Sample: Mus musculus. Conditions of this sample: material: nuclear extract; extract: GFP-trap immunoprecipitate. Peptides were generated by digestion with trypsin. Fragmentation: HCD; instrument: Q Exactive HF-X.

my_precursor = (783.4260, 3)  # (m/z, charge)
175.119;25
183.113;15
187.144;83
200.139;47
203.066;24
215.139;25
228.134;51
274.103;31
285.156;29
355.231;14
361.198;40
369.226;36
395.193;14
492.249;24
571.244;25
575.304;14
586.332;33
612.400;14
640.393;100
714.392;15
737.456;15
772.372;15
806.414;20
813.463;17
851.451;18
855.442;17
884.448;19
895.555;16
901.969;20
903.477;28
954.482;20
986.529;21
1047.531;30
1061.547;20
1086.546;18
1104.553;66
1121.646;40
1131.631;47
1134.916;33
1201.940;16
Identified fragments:
575.304 y5
903.477 y9
1047.531 y11
1104.553 y12
806.414 y17 2+
640.393 b5
369.226 b6 2+
1131.631 b10
1086.546 y12-H2O
714.392 b14-H2O 2+
612.400 a5
228.134 internal LGG
395.193 internal PPAE
Assignment: LRIAWPPPAELGGSGSALEEGIK (90%)
PTMs: none; Theoretical neutral mass: 2347.2536 Da; Precursor error: +1.1 ppm; Protein: LIM domain and actin-binding protein 1 (Lima1, Q9ERG0); Protein positions: 526-548; Taxon: Mus musculus